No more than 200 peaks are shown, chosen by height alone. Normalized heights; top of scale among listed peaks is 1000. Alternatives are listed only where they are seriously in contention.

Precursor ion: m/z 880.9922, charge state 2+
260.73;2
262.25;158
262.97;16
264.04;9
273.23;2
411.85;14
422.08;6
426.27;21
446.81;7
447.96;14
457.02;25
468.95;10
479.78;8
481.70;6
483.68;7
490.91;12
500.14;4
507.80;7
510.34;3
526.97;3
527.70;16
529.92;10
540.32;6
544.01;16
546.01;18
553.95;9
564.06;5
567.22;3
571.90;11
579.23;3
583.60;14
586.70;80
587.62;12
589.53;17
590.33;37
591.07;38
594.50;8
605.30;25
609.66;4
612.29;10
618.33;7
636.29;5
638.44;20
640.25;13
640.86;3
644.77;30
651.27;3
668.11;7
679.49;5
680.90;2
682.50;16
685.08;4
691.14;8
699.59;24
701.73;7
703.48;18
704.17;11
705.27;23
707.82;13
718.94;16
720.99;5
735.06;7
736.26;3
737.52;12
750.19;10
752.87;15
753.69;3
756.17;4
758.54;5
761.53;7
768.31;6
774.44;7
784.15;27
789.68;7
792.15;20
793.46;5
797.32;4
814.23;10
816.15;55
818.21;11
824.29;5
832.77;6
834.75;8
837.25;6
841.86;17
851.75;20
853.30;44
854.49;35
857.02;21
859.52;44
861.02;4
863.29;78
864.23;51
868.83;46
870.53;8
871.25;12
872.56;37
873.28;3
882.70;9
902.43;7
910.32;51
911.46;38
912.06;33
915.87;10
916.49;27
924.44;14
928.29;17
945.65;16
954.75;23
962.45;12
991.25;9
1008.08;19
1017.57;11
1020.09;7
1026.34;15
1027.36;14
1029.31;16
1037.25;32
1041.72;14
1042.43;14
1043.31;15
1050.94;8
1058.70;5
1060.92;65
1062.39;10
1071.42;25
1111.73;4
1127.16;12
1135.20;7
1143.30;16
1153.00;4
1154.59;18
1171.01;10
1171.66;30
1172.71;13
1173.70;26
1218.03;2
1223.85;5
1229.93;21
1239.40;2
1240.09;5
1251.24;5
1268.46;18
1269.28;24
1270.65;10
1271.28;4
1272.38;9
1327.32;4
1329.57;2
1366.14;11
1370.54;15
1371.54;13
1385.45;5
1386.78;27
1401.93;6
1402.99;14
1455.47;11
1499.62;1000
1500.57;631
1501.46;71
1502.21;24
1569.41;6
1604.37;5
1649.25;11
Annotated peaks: 262.25 [y_2 +SR] | 1171.66 [y_10] | 590.33 [b_5] | 1499.62 [b_13] | 457.02 [b_4-H2O] | 859.52 [a_8] | 586.70 [b_10++ or y_10++] | 1172.71 [y_10 13C]
Proposed peptide: PYITDILAREVLDSR (good)
Formula: C78H129N21O25 | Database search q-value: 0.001 | Species: Trichococcus patagoniensis | Measured neutral mass: 1759.970 Da

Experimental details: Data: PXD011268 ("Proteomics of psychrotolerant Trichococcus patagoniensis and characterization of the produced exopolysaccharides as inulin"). The sample is from Trichococcus patagoniensis. The sample: strain: DSM 18806T; material: cells; treatment: growth at 0 °C; extract: French press lysate, in-gel tryptic digest; fraction: gel slice c. For digestion, trypsin was used. Spectra from LTQ Orbitrap, fragmentation method CID. MS2 resolution: low (0.5 m/z tolerance).